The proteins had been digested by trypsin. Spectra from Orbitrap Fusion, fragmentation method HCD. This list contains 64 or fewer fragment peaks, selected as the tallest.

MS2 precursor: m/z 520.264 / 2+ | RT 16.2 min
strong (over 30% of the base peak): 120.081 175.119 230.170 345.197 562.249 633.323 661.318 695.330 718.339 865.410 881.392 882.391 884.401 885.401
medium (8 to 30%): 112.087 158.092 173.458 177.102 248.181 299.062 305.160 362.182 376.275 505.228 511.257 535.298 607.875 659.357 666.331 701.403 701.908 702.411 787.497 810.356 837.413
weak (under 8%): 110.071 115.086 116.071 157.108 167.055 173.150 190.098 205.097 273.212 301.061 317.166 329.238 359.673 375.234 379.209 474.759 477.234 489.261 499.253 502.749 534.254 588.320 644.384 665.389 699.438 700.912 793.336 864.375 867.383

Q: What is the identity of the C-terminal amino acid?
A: Arginine (R).

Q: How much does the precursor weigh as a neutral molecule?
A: Mass (neutral) 1038.513 Da, computed as (m/z − 1.00728) × 2.

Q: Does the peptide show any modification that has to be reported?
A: Yes, it carries a TMT 6/10/11-plex tag on the N-terminus and carbamidomethylation on C2.

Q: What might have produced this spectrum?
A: (+229.16)-DC(+57.02)GVGFR
Assignment confidence: 99%
Close rivals: none

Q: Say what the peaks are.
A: 112.087: Imm-R-17 | 120.081: Imm-F | 157.108: y1-18 | 158.092: y1-17 | 175.119: y1 | 177.102: int(GF-28) | 205.097: int(GF) | 230.170: cleaved tag | 305.160: y2-17 | 345.197: b1 | 362.182: y3-17 | 379.209: y3 | 477.234: a2 | 505.228: b2 | 511.257: precursor-18^2 | 534.254: a3 | 535.298: y5 | 562.249: b3 | 633.323: a4 | 661.318: b4 | 695.330: y6 | 718.339: b5 | 837.413: a6 | 865.410: b6

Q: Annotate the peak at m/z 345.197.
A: Assignment for m/z 345.197: b1, i.e. the first residue (D), charge 1+.

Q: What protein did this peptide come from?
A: Midkine (MDK, P21741), residues 51 to 57.

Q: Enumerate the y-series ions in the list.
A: y1, y3, y5 and y6.

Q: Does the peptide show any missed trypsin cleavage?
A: None present.